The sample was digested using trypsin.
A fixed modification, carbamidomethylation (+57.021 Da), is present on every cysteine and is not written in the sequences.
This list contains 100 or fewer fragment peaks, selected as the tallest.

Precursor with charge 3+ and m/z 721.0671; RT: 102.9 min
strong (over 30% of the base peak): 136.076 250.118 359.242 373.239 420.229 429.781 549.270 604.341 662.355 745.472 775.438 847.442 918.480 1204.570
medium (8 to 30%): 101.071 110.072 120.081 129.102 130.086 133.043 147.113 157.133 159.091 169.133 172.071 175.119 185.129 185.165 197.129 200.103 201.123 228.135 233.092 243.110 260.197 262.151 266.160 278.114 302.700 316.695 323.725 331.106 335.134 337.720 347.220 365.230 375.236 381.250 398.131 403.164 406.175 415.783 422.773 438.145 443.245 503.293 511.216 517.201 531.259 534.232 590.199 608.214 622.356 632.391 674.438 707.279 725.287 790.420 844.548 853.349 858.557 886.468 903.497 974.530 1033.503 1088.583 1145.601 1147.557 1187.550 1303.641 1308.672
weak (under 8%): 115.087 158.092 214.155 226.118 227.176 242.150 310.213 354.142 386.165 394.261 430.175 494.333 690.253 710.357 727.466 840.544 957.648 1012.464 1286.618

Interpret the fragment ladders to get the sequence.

Precursor (3+) at m/z 721.0671: neutral mass 2160.179 Da.

y ions, from the C-terminus, starting at water plus a proton (19.018):
y1 175.119: +156.101 = R
y2 262.151: +87.032 = S
y3 375.236: +113.085 = L/I
y4 503.293: +128.057 = Q
y5 604.341: +101.048 = T
y6 790.420: +186.079 = W
y7 847.442: +57.022 = G
y8 918.480: +71.038 = A
y9 1033.503: +115.023 = D
y10 1147.557: +114.054 = N
y11 1204.570: +57.013 = G
y12 1303.641: +99.071 = V
Remainder from the last y ion to MH+: 857.55 = a gap, not read here

With a proton (1.007) as the starting point, the b ladder from the N-terminus reads:
b2 266.160: +265.153 = maybe H + K; order not shown
b3 365.230: +99.070 = V
b? 674.438: +309.208 = a gap, not read here
b? 745.472: +71.034 = A
b? 858.557: +113.085 = L/I

These singly charged ions give only part of the sequence: (265.153 Da)V(309.208 Da)ALVGNDAGWTQLSR. L = Leu or Ile.

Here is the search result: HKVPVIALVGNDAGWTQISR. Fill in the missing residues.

The gap of 265.153 is HK, calculated 265.154.
The gap of 309.208 is PVI, calculated 309.205.
Whole peptide: calculated 2160.180 Da, measured 2160.179.

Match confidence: 0.99
Peak annotations:
y11 1204.570
y7 847.442
y8 918.480
y5 604.341
b7^2 373.239
b7 745.472
b8^2 429.781
imm(Q) 101.071
y10 1147.557
imm(H) 110.072
y9 1033.503
y12 1303.641
y1 175.119
b8 858.557
y6 790.420
y11-NH3 1187.550
y2 262.151
b3 365.230
imm(W) 159.091
y4 503.293
y3 375.236
b2 266.160
b6 674.438
b6^2 337.720
b3-H2O 347.220
b12^2 622.356
internal PVIA 381.250
internal PVIAL 494.333
b7-H2O 727.466
y12-NH3 1286.618
b8-H2O 840.544
internal PVI 310.213
internal VGND 386.165
internal DAGW 430.175
y1-NH3 158.092
Probably mixed in: NYCSTVQYGNAQIIECLK, 3+, precursor 721.01. Ions: y1 147.113, y2 260.197, b2 278.114, y3 420.229, b3 438.145, y4 549.270, y5 662.355, b6 725.287, y6 775.438, b7 853.349, y7 903.497, y8 974.530, y9 1088.583, y10 1145.601